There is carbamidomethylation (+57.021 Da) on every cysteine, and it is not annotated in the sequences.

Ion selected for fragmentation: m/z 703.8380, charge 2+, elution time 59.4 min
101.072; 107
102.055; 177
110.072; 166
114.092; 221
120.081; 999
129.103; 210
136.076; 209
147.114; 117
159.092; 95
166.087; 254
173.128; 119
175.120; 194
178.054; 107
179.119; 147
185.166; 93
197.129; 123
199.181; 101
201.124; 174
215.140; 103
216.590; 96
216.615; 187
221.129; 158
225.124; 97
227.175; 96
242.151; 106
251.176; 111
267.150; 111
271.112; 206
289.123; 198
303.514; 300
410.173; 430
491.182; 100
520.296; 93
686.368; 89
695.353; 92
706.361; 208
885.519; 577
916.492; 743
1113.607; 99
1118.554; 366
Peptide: (+42.01)-VM(+15.99)SDPIADMLTR, fairly high, 90%
Mods: acetylation on the N-terminus and oxidation on M2; Theoretical neutral mass: 1405.6581 Da; Cleavages seen: 5 of 11; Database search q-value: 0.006; Measured neutral mass: 1405.661 Da
Identified fragments: y8 = 916.492; y10 = 1118.554; a1 = 114.092; y6 = 706.361; b2-H2O = 271.112; b2 = 289.123; y1 = 175.120; b4 = 491.182; b2-CH4SO = 225.124; y4 = 520.296

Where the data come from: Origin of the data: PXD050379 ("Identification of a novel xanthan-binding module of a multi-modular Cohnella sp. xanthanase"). The material is from Cohnella sp. Experimental condition: strain: 56 VKM B-36720; genome: JAZDQE000000000; material: culture supernatant (secretome); extract: in-gel tryptic digest. Protein cleavage by trypsin. Acquisition details: instrument Q Exactive HF, fragmentation HCD.